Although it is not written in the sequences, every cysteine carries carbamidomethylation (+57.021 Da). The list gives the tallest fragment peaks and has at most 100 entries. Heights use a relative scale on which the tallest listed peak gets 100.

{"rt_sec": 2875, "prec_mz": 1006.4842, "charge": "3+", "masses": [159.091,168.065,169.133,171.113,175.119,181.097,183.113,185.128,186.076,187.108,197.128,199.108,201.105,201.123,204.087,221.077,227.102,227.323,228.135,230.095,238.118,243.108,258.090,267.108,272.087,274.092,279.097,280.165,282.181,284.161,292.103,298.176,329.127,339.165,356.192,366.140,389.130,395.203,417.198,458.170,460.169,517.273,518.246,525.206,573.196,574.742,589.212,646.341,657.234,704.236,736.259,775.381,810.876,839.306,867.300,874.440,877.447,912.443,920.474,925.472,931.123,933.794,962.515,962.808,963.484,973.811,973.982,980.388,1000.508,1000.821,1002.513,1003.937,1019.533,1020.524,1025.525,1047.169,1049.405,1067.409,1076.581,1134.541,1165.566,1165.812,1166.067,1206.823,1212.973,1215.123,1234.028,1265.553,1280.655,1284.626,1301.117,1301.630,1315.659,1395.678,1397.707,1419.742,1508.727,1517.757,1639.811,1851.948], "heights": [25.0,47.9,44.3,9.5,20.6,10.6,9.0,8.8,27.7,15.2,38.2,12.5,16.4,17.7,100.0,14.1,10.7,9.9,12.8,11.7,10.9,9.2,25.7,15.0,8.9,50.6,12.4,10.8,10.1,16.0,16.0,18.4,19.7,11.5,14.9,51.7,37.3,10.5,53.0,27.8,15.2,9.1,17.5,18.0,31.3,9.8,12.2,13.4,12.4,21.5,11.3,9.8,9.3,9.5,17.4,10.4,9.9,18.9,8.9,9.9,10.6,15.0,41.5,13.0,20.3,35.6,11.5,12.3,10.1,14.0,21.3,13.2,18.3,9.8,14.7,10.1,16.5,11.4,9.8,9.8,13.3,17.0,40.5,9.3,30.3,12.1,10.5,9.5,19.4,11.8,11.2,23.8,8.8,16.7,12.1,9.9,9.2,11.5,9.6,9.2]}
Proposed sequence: MPCAEDYLSVVLNQLCVLHEKTPVSD - 99%
Chemical formula: C130H209N33O43S3
Calculated mass: 3016.4344 Da
Precursor mass error: -1.2 ppm
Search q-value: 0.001
Measured neutral mass: 3016.431 Da
Termini: one end was not made by the enzyme
Assigned peaks:
| m/z | ion |
|---|---|
| 201.11 | a2 |
| 221.08 | y2 |
| 280.17 | internal TPV-H2O |
| 284.16 | internal PVS |
| 298.18 | internal TPV |
| 329.13 | internal PCA |
| 356.19 | internal LNQ |
| 389.13 | b3 |
| 395.20 | internal HEK |
| 417.20 | y4 |
| 458.17 | internal PCAE |
| 460.17 | b4 |
| 518.25 | y5 |
| 573.20 | internal PCAED |
| 589.21 | b5 |
| 646.34 | y6 |
| 704.24 | b6 |
| 736.26 | internal PCAEDY |
| 775.38 | y7 |
| 839.31 | a7 |
| 867.30 | b7 |
| 912.44 | y8 |
| 962.81 | y25^3 |
| 980.39 | b8 |
| 1019.53 | y18^2 |
| 1025.53 | y9 |
| 1049.41 | b9-H2O |
| 1067.41 | b9 |
| 1215.12 | y21^2 |
| 1265.55 | b11 |
| 1284.63 | y11 |
| 1301.12 | b22^2 |
| 1397.71 | y12 |
| 1508.73 | y13-NH3 |
| 1639.81 | y14 |
| 1851.95 | y16 |

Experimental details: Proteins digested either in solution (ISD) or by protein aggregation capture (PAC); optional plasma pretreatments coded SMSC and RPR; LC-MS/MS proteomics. Conditions of this sample: material: plasma. Digestion of the proteins employed trypsin. These are HCD spectra.